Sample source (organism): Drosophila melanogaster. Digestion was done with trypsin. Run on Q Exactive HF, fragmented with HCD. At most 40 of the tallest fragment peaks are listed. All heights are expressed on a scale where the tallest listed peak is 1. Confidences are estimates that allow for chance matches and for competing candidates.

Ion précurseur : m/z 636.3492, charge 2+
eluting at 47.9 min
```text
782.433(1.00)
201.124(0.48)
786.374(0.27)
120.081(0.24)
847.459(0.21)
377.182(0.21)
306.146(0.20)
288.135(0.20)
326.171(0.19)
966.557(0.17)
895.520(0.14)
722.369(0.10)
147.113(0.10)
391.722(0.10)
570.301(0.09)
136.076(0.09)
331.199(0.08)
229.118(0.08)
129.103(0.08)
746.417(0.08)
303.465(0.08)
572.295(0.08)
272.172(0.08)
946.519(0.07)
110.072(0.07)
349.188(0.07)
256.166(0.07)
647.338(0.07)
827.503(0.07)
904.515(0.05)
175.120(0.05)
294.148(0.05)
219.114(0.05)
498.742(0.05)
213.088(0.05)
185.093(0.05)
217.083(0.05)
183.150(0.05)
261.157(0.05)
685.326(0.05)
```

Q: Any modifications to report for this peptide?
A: Nope.

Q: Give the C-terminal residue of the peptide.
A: That is arginine (R).

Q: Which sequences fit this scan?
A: ASFALPLHYPR
ID confidence: secure, 99%

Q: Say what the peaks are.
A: imm H at 110.072, imm F at 120.081, imm Y at 136.076, y1+ at 175.120, FA internal at 219.114, y2+ at 272.172, b3-H2O+ at 288.135, b3+ at 306.146, a4+ at 349.188, b4+ at 377.182, y6++ at 391.722, y4+ at 572.295, y6+ at 782.433, y7+ at 895.520, y8+ at 966.557

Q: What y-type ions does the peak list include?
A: y1, y2, y4, y6, y7 and y8.

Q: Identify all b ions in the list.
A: b3 and b4.